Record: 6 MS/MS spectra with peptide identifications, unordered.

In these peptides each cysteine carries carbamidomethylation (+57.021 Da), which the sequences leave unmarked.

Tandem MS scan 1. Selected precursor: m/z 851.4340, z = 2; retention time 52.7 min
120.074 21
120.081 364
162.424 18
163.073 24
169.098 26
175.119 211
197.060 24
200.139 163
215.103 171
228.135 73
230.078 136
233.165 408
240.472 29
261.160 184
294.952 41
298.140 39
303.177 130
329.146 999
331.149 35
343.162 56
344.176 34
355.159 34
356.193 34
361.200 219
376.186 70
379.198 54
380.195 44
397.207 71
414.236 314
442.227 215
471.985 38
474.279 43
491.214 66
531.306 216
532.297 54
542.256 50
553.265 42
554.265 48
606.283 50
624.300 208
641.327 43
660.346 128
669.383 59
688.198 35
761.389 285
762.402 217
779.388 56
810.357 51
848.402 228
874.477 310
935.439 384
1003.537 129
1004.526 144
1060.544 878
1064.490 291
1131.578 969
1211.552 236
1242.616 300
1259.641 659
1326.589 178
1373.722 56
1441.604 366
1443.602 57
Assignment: VDNIQAGELTEGIWR isolated at M+1
Confidence in the match: very likely, 90%
Other contenders: -
Chemical formula: C74H117N21O25
Calculated monoisotopic mass: 1699.8529 Da
Explained intensity: 61%
Protein: FACT complex subunit SSRP1 (SSRP1, Q08945)
Residues whose order the peaks leave open: V1-D2, G7-E8
Peak annotations:
y1: 175.119
y2: 361.200
y3: 474.279
y4: 531.306
y5: 660.346
y6: 761.389
y7: 874.477
y9: 1060.544
y10: 1131.578
y11: 1259.641
b2: 215.103
b3: 329.146
b4: 442.227
b6: 641.327
y2-NH3: 344.176
y11-NH3: 1242.616
b5-NH3: 553.265
b6-NH3: 624.300
b8-NH3: 810.357
a4: 414.236
internal NI-CO: 200.139
internal NI: 228.135
internal DN: 230.078
internal DNI: 343.162
internal NIQ: 356.193
b5-NH3 isotope: 554.265

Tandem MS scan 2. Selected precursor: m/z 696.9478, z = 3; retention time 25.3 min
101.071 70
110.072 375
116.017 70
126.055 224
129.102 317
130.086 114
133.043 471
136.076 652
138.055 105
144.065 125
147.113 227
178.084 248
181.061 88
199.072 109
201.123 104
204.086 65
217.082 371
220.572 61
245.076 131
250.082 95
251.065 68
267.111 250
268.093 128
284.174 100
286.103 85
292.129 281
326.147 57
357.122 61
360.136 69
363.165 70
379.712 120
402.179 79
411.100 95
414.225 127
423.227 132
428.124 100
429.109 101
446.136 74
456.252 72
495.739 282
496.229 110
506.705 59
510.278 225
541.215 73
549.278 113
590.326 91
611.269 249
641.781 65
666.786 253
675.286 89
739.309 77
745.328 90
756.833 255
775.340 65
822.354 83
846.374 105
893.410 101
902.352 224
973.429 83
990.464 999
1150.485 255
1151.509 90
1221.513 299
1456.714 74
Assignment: (ac)-ENCMYQACPTQDCNKK
Confidence in the match: near certain, 99%
Other contenders: -
Chemical formula: C82H129N25O31S4
Calculated monoisotopic mass: 2087.8169 Da
Mass error: +2.2 ppm
Explained intensity: 58%
Protein: Replication protein A 70 kDa DNA-binding subunit (RPA1, P27694)
Residues whose order the peaks leave open: E1-N2, Y5-Q6, T10-D12, C13-K15
Peak annotations:
y1: 147.113
y4: 549.278
y7: 893.410
y8: 990.464
y8 2+: 495.739
y9: 1150.485
y10: 1221.513
y10 2+: 611.269
y12 2+: 756.833
y13 2+: 822.354
y14 2+: 902.352
b2: 286.103
b3: 446.136
y1-H2O: 129.102
y1-NH3: 130.086
y6-NH3: 775.340
y8-NH3: 973.429
y11-NH3 2+: 666.786
b2-H2O: 268.093
b3-H2O: 428.124
b3-NH3: 429.109
a1: 144.065
internal YQ: 292.129
internal YQA: 363.165
imm Q: 101.071
imm C(cam): 133.043
imm Y: 136.076

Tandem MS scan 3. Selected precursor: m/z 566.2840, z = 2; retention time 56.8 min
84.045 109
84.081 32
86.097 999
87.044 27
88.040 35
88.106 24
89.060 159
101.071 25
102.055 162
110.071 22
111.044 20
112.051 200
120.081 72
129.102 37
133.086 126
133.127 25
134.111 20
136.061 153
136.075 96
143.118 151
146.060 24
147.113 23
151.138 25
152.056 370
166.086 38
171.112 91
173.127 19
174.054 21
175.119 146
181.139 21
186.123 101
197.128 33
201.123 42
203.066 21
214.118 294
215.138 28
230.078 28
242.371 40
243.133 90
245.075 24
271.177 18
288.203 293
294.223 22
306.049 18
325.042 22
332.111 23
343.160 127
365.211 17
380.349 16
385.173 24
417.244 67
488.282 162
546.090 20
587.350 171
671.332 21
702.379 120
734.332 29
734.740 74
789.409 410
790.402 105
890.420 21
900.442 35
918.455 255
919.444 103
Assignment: (carb)-GLESDVAELR
Confidence in the match: near certain, 99%
Other contenders: -
Chemical formula: C46H78N14O19
Calculated monoisotopic mass: 1130.5568 Da
Mass error: -2.9 ppm
Explained intensity: 64%
Protein: Lamin-B2 (LMNB2, Q03252)
Residues whose order the peaks leave open: G1-L2
Peak annotations:
y1: 175.119
y2: 288.203
y3: 417.244
y4: 488.282
y5: 587.350
y6: 702.379
y7: 789.409
y8: 918.455
b2: 214.118
b3: 343.160
y2-NH3: 271.177
y8-H2O: 900.442
a2: 186.123
internal VA-CO: 143.118
internal VA: 171.112
internal SD: 203.066
internal LE-CO: 215.138
internal LE: 243.133
internal ESD: 332.111
imm E-H2O: 84.045
imm L/I: 86.097
imm D: 88.040
imm E: 102.055

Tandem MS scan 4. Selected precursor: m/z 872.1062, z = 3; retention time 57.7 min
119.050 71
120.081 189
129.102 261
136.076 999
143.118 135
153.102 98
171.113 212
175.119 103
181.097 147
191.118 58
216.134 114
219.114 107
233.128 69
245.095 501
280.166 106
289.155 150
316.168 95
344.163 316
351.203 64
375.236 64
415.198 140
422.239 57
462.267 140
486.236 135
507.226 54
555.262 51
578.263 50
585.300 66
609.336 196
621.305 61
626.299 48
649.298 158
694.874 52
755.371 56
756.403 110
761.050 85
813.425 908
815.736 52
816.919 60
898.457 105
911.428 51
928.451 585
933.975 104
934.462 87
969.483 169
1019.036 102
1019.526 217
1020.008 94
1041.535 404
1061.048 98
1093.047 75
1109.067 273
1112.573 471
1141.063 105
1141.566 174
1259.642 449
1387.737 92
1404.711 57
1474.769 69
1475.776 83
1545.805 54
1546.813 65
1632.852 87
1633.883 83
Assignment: VAYPM(ox)VAAYSASKFALDGFFSSIR
Confidence in the match: near certain, 99%
Other contenders: -
Chemical formula: C122H180N28O34S
Calculated monoisotopic mass: 2613.2937 Da
Mass error: +1.2 ppm
Explained intensity: 79%
Protein: 11-beta-hydroxysteroid dehydrogenase 1 (HSD11B1, P28845)
Residues whose order the peaks leave open: V1-A2, P4-M5, S22-I23
Peak annotations:
y1: 175.119
y3: 375.236
y4: 462.267
y5: 609.336
y6: 756.403
y7: 813.425
y8: 928.451
y9: 1041.535
y10: 1112.573
y11: 1259.642
y12: 1387.737
y13: 1474.769
y14: 1545.805
y15 2+: 816.919
y16 2+: 898.457
y17 2+: 933.975
y18 2+: 969.483
y21 2+: 1141.063
y21 3+: 761.050
b2: 171.113
b5: 578.263
y8-NH3: 911.428
y21-CH4SO 2+: 1109.067
b2-H2O: 153.102
b3-H2O: 316.168
a2: 143.118
internal FA-CO: 191.118
internal SK: 216.134
internal FA: 219.114
internal PM(ox): 245.095
internal PM(ox)V: 344.163
internal PM(ox)VA: 415.198
internal PM(ox)VAA: 486.236
internal YPM(ox)V: 507.226
internal PM(ox)VAAY: 649.298
imm F: 120.081
imm Y: 136.076
y21 2+ isotope: 1141.566
y13 isotope: 1475.776
y14 isotope: 1546.813

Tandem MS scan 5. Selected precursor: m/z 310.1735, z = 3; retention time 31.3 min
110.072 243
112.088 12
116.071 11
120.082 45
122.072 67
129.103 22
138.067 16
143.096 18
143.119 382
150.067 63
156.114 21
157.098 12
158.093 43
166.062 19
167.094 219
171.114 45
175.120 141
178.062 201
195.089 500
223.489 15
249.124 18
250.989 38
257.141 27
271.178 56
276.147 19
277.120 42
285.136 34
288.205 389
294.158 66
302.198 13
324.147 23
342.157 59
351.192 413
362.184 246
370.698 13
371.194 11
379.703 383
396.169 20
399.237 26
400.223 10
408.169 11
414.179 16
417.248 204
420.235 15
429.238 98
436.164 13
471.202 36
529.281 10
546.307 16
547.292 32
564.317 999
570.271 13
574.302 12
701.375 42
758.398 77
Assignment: AVGHFELR
Confidence in the match: near certain, 99%
Other contenders: -
Chemical formula: C42H65N13O11
Calculated monoisotopic mass: 927.4926 Da
Mass error: +6.5 ppm
Explained intensity: 85%
Protein: Ankyrin repeat and SOCS box protein 8 (ASB8, Q9H765)
Residues whose order the peaks leave open: none
Peak annotations:
y1: 175.120
y2: 288.205
y3: 417.248
y4: 564.317
y5: 701.375
y5 2+: 351.192
y6: 758.398
y6 2+: 379.703
y7 2+: 429.238
b2: 171.114
y1-NH3: 158.093
y2-NH3: 271.178
y3-H2O: 399.237
y3-NH3: 400.223
y4-H2O: 546.307
y4-NH3: 547.292
y6-H2O 2+: 370.698
y7-H2O 2+: 420.235
a2: 143.119
internal VG-CO: 129.103
internal VG: 157.098
internal GH-CO: 167.094
internal GH: 195.089
internal FE-CO: 249.124
internal HF-CO: 257.141
internal FE: 277.120
internal HF: 285.136
internal VGH: 294.158
internal GHF: 342.157
internal HFE-H2O: 396.169
internal HFE: 414.179
internal GHFE: 471.202
imm H: 110.072
imm R-NH3: 112.088
imm F: 120.082

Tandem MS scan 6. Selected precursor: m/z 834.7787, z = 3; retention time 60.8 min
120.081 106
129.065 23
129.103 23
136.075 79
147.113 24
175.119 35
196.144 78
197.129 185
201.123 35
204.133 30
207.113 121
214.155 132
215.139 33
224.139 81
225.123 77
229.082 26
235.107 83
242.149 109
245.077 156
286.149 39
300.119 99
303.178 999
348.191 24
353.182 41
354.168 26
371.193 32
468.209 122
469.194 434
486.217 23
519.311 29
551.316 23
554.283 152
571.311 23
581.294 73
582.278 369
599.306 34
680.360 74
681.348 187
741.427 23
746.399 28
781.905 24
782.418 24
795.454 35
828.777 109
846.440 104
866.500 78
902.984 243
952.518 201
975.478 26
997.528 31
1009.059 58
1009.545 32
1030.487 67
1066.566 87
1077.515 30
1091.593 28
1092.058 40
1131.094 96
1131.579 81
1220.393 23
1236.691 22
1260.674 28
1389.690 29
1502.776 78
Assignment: QLEDLVIEAVYADVLRGSLDQR
Confidence in the match: very likely, 90%
Other contenders: -
Chemical formula: C109H180N30O37
Calculated monoisotopic mass: 2501.3126 Da
Mass error: +0.7 ppm
Explained intensity: 74%
Protein: COP9 signalosome complex subunit 7a (COPS7A, Q9UBW8)
Residues whose order the peaks leave open: Q1-L2, E8-A9, V10-D20
Peak annotations:
y1: 175.119
y2: 303.178
y13 2+: 746.399
y15 2+: 846.440
y16 2+: 902.984
y17 2+: 952.518
y18 2+: 1009.059
y19 2+: 1066.566
y20 2+: 1131.094
b2: 242.149
b3: 371.193
b4: 486.217
b5: 599.306
y2-NH3: 286.149
b2-H2O: 224.139
b2-NH3: 225.123
b3-H2O: 353.182
b3-NH3: 354.168
b4-H2O: 468.209
b4-NH3: 469.194
b5-H2O: 581.294
b5-NH3: 582.278
b6-H2O: 680.360
b6-NH3: 681.348
b20-NH3 2+: 1092.058
a2: 214.155
a5: 571.311
parent-H2O 3+: 828.777
internal SL: 201.123
internal YA-CO: 207.113
internal YA: 235.107
internal ED: 245.077
imm Y: 136.075

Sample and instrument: Species of origin: Homo sapiens. Digestion enzyme: trypsin. Peptides were fragmented with HCD.